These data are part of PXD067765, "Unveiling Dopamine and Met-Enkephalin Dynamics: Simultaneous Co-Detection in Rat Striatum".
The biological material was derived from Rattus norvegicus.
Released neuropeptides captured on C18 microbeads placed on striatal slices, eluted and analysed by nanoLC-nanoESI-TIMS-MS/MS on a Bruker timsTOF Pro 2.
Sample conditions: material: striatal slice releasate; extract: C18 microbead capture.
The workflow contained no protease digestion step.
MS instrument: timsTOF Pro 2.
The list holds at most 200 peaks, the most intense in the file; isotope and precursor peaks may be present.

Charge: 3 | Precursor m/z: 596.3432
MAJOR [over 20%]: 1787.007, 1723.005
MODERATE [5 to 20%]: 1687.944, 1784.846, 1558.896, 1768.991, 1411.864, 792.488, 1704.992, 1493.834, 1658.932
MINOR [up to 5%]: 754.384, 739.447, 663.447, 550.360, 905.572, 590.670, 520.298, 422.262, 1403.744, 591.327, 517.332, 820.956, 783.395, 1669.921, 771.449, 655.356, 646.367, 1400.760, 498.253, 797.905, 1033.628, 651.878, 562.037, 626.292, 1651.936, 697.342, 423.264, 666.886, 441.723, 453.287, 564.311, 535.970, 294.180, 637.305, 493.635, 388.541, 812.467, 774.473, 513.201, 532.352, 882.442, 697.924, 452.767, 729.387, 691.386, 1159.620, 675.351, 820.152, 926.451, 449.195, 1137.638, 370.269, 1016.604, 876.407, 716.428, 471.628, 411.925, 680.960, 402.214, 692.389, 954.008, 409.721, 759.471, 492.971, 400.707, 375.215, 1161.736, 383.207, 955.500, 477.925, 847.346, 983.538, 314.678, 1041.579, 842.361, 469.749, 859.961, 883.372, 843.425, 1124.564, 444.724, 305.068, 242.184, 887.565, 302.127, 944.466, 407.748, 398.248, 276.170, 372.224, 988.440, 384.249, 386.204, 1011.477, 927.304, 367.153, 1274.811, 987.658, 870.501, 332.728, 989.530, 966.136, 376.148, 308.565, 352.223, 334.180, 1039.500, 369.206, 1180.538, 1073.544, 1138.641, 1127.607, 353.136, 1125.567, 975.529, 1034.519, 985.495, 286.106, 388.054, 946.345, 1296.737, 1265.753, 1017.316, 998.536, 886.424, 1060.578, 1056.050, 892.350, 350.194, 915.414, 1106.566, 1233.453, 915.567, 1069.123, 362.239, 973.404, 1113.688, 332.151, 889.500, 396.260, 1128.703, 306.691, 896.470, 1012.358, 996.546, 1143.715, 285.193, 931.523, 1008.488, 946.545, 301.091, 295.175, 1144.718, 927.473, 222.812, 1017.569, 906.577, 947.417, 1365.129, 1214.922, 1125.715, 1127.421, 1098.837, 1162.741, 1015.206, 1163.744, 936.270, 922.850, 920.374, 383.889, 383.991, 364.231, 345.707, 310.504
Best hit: VEM(ox)HLKQIEIKKFK 0.99
Elemental formula: C82H139N21O21S; Mass error: -5.4 ppm; Protein: Gap junction alpha-1 protein (Gja1, P08050); Location: 123-136; Observed mass: 1786.008 Da; Order not shown by the fragments: none
Peak labels: 294.180 (y2); 550.360 (y4); 663.447 (y5); 792.488 (y6); 905.572 (y7); 453.287 (y7++); 1033.628 (y8); 1161.736 (y9); 1274.811 (y10); 1411.864 (y11); 1558.896 (y12); 520.298 (y12+++); 1687.944 (y13); 376.148 (b3); 513.201 (b4); 626.292 (b5); 754.384 (b6); 882.442 (b7); 441.723 (b7++); 1124.564 (b9); 1493.834 (b12); 820.956 (b13++); 276.170 (y2-H2O); 532.352 (y4-H2O); 774.473 (y6-H2O); 887.565 (y7-H2O); 1016.604 (y8-NH3); 1143.715 (y9-H2O); 697.924 (y11-NH3++); 771.449 (y12-NH3++); 1669.921 (y13-H2O); 931.523 (b8-CH4SO); 1060.578 (b9-CH4SO); 1106.566 (b9-H2O); 590.670 (p-NH3+++); 1787.007 (p); 906.577 (y7 isotope); 1125.567 (b9 isotope); 1144.718 (y9-H2O isotope); 1162.741 (y9 isotope); 1163.744 (y9 2nd isotope)